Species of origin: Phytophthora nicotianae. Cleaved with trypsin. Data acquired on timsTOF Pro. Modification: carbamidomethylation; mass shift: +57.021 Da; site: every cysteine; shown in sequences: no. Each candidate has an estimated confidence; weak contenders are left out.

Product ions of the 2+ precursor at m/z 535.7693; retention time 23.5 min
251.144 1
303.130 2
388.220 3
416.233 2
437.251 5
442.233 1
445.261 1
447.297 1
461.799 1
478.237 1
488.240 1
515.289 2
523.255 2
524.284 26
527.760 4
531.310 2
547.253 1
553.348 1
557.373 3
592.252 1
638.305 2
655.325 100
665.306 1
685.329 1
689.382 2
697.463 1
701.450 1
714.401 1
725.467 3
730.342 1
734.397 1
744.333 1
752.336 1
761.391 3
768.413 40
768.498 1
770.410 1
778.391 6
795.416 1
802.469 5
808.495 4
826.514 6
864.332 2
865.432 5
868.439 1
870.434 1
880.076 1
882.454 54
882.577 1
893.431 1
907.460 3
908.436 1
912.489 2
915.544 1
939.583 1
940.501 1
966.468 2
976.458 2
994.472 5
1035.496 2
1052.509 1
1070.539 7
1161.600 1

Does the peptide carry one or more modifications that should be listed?
No modification to report.

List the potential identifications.
STNIMSYVR [secure, 99%]

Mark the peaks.
b3 303.130; y3 437.251; y4 524.284; b5 547.253; y5-NH3 638.305; y5 655.325; y6 768.413; y7-NH3 865.432; y7 882.454; y8-NH3 966.468; precursor 1070.539

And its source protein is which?
Uncharacterized protein (AM587_10008044, A0A0W8BV22), residues 129 to 137; number of other genes with the same peptide: 4.

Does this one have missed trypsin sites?
No missed sites.

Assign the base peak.
m/z 655.325: y5, the last 5 residues (MSYVR), charge 1+.